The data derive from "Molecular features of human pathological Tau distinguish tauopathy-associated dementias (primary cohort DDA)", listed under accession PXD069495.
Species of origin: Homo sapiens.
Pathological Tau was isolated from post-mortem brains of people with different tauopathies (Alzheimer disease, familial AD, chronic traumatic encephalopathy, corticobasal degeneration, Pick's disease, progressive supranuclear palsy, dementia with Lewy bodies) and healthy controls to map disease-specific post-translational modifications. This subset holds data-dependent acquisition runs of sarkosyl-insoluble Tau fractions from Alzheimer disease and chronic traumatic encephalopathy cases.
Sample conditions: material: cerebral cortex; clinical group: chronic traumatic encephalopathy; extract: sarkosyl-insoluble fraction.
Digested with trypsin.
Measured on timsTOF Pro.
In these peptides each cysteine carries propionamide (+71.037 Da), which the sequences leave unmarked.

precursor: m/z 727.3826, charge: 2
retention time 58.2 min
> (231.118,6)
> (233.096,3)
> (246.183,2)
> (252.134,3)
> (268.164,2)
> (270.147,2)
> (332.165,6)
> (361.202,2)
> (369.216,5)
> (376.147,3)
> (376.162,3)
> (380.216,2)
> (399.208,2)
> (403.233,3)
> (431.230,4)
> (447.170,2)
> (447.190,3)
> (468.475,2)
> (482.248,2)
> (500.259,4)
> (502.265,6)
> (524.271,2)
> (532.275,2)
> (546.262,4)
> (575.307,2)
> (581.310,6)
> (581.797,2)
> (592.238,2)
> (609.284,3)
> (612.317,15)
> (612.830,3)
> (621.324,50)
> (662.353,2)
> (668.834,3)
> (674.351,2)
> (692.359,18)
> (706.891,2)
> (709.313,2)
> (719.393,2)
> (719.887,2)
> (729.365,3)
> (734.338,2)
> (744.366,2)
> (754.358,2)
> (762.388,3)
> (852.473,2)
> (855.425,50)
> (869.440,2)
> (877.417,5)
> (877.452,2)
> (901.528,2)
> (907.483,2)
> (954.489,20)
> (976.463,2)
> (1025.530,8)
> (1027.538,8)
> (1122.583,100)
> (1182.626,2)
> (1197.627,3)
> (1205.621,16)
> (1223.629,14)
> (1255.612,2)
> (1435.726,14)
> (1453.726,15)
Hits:
* VMTPAVYAPYDVK 99%
PTMs: none; Chemical formula: C68H104N14O19S; Theoretical neutral mass: 1452.7323 Da; Explained intensity: 78%; Bond coverage: 10 of 12; Protein match: Neural cell adhesion molecule L1-like protein (CHL1, O00533); Species: Homo sapiens; Precursor neutral mass: 1452.751 Da; Residues whose order the peaks leave open: V1-M2, V12-K13
Peak labels: {"246.18": "y(2) +VK", "361.20": "y(3) +D", "524.27": "y(4) +Y", "621.32": "y(5) +P", "692.36": "y(6) +A", "855.43": "y(7) +Y", "954.49": "y(8) +V", "1025.53": "y(9) +A", "1122.58": "y(10) +P", "1223.63": "y(11) +T", "612.32": "y(11)++", "231.12": "b(2) +VM", "332.17": "b(3) +T", "500.26": "b(5) +PA", "762.39": "b(7) +VY", "674.35": "y(6)-H2O", "1205.62": "y(11)-H2O", "668.83": "y(12)-H2O++", "482.25": "b(5)-H2O", "581.31": "b(6)-H2O", "744.37": "b(7)-H2O", "233.10": "internal MT", "252.13": "internal TPA-H2O", "268.16": "internal PAV", "270.15": "internal TPA", "369.22": "internal TPAV", "376.15": "internal PYD", "431.23": "internal PAVY", "447.19": "internal APYD", "502.27": "internal PAVYA"}